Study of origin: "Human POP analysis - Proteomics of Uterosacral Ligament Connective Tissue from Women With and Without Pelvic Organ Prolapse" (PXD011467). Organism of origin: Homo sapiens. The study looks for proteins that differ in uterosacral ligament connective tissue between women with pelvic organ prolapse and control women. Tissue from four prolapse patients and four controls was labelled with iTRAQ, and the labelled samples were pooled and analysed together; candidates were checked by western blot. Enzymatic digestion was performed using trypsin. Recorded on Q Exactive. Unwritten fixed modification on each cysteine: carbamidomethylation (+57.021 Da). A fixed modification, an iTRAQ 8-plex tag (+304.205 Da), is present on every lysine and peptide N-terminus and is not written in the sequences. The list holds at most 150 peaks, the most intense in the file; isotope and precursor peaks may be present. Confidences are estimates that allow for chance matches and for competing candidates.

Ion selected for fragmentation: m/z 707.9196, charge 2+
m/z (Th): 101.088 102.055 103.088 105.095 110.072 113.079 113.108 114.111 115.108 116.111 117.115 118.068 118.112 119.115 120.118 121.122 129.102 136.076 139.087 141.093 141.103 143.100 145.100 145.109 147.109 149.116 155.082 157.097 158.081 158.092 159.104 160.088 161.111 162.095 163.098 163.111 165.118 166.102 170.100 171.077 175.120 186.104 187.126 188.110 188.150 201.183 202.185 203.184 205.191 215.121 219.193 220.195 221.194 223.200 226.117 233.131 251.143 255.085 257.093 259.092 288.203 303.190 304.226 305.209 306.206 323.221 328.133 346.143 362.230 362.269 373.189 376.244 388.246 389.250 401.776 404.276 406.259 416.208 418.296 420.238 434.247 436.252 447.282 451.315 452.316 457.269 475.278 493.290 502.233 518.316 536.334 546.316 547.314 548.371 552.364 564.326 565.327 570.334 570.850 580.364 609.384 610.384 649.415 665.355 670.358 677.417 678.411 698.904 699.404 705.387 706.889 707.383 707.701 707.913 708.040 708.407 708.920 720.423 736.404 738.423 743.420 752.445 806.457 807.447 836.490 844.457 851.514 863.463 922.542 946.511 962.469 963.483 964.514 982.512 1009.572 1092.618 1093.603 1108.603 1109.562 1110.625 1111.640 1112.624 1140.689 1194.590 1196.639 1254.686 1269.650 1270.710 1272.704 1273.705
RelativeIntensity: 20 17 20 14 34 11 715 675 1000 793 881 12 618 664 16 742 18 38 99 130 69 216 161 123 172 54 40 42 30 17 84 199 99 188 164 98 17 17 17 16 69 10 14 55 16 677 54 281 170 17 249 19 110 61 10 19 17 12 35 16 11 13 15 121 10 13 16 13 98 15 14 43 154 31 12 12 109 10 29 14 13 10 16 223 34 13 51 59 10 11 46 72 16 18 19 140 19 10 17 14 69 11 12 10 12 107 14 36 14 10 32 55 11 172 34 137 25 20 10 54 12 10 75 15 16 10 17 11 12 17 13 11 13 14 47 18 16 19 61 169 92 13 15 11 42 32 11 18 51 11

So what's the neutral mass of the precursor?
In daltons, 1413.825, from (m/z − 1.00728) × 2.

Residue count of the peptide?
8 residues in total.

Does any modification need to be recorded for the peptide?
No.

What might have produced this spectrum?
TSAIEGTK
Reliability: firm, 99%

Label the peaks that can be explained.
- 451.315: y1
- 552.364: y2
- 609.384: y3
- 738.423: y4
- 851.514: y5
- 922.542: y6
- 1009.572: y7
- 406.259: b1
- 493.290: b2
- 564.326: b3
- 677.417: b4
- 806.457: b5
- 863.463: b6
- 964.514: b7
- 720.423: y4-H2O
- 475.278: b2-H2O
- 546.316: b3-H2O
- 946.511: b7-H2O
- 536.334: a3
- 649.415: a4
- 698.904: precursor-H2O++
- 102.055: immonium E
- 305.209: whole tag
- 113.108: tag reporter
- 114.111: tag reporter
- 115.108: tag reporter
- 116.111: tag reporter
- 117.115: tag reporter
- 118.112: tag reporter
- 119.115: tag reporter
- 120.118: tag reporter
- 121.122: tag reporter
- 452.316: y1 isotope
- 547.314: b3-H2O isotope
- 565.327: b3 isotope
- 610.384: y3 isotope
- 699.404: precursor-H2O++ isotope

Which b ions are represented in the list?
b1, b2, b3, b4, b5, b6 and b7.

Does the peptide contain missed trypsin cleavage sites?
No missed sites.